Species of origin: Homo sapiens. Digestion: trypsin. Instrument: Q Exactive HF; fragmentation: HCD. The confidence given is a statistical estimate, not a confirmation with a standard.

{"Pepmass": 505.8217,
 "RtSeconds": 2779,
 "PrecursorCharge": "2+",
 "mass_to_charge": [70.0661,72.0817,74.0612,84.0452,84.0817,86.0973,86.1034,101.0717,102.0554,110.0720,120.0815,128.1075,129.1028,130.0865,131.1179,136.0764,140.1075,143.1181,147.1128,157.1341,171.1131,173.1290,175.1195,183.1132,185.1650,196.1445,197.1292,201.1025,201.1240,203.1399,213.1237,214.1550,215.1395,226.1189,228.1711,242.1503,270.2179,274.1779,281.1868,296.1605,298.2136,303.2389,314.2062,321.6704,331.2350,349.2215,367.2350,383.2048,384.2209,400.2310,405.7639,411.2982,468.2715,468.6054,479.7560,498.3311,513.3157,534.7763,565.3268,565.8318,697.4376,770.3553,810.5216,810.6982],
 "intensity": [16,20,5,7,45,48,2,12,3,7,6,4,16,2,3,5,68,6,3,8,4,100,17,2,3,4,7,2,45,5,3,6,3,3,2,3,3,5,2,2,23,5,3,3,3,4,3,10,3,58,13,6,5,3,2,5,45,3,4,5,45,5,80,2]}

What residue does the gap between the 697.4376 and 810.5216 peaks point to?
The gap equals 113.0840 and corresponds to leucine or isoleucine (L/I), which has a residue mass of 113.0841.

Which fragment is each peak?
y1 +R (175.12); y3 +PQ (400.23); y4 +I (513.32); y5 +K(+56.03) (697.44); y5(2+) (349.22); y6 +L (810.52); y6(2+) (405.76); b2 +TV (201.12); b3 +L (314.21); b4 +K(+56.03) (498.33); y3-17 (383.20); b2-18 (183.11); a1 (74.06); a2 (173.13); internal-PQ (226.12); internal-LK(+56.03)-28 (270.22); internal-LK(+56.03) (298.21); internal-LK(+56.03)I (411.30); imm. P (70.07); imm. V (72.08); imm. Q-17 (84.05); imm. L/I (86.10); imm. Q (101.07)

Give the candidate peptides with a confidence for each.
TVLK(+56.03)IPQR
Estimated confidence: 0.90

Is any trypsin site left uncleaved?
Missed sites: 0.

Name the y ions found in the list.
y1, y3, y4, y5 and y6.